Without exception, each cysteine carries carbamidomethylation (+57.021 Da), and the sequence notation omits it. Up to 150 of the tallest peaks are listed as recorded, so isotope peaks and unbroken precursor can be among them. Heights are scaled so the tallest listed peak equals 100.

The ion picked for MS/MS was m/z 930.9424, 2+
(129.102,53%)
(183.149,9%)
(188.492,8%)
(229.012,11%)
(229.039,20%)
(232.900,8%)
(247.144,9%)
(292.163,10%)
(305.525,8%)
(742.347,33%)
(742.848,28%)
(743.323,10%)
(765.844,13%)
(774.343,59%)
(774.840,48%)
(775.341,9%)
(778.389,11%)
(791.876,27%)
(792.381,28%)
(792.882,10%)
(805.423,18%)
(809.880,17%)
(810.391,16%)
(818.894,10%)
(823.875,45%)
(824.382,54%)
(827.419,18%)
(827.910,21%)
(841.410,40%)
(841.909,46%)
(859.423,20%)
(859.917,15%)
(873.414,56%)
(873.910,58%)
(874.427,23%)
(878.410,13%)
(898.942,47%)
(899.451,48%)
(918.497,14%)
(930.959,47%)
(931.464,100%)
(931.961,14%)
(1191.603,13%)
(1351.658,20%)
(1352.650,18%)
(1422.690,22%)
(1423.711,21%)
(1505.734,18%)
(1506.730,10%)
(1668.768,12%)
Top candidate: KYM(ox)ACCLLYRGDVVP
Match confidence: confident
Formula: C81H129N21O23S3
Intensity explained: 43%
Bonds covered: 9 of 14
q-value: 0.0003
Measured neutral mass: 1859.870 Da
Order not shown by the fragments: K1-Y2, C6-L7, Y9-D12
Peak assignments: 774.343 b12^2+, 873.910 b14^2+ isotope, 873.414 b14^2+, 824.382 b13^2+ isotope, 899.451 parent-64^2+ isotope, 774.840 b12^2+ isotope, 898.942 parent-64^2+, 823.875 b13^2+, 1422.690 y12, 1351.658 y11, 805.423 y7, 1352.650 y11 isotope, 918.497 y8, 1191.603 y10, 765.844 b12-17^2+, 292.163 b2, 775.341 b12^2+ 2nd isotope

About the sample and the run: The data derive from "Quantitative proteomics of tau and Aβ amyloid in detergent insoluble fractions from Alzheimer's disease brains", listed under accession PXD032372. This one is from Homo sapiens. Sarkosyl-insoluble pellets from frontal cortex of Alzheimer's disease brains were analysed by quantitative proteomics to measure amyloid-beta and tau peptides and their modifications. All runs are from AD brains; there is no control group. Recorded for this sample: material: frontal cortex; clinical group: Alzheimer's disease. Protease: Lys-N. Run on Orbitrap Eclipse, fragmented with HCD.